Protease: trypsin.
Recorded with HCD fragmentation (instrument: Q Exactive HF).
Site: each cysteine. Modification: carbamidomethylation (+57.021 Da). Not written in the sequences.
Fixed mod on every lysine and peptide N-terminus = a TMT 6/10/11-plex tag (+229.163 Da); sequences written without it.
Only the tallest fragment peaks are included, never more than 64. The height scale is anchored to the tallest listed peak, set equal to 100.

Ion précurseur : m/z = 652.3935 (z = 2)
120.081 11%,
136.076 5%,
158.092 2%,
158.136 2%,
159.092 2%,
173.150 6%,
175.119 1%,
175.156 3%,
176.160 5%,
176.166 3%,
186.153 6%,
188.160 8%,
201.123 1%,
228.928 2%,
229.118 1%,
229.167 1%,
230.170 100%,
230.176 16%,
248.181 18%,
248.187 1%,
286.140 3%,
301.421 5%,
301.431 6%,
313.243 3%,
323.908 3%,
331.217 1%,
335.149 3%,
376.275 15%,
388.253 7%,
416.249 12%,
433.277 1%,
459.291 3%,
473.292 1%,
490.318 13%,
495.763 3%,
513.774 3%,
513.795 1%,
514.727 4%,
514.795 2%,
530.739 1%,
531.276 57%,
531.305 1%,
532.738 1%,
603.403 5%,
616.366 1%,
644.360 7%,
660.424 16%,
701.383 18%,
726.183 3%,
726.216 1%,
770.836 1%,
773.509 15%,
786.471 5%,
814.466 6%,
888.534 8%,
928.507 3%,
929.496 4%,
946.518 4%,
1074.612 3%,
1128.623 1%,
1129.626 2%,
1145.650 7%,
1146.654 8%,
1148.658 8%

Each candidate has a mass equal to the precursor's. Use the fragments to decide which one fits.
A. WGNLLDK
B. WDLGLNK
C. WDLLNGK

Chosen: B (WDLGLNK). Count of matched b and y ions: 4 for A, 12 for B and 8 for C.

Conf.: 99%
Peak assignments:
- 159.092: imm. W
- 230.170: intact tag
- 286.140: int DLG
- 376.275: y1
- 388.253: a1
- 416.249: b1
- 473.292: y2-NH3
- 490.318: y2
- 531.276: b2
- 603.403: y3
- 616.366: a3
- 644.360: b3
- 660.424: y4
- 701.383: b4
- 773.509: y5
- 786.471: a5
- 814.466: b5
- 888.534: y6
- 928.507: b6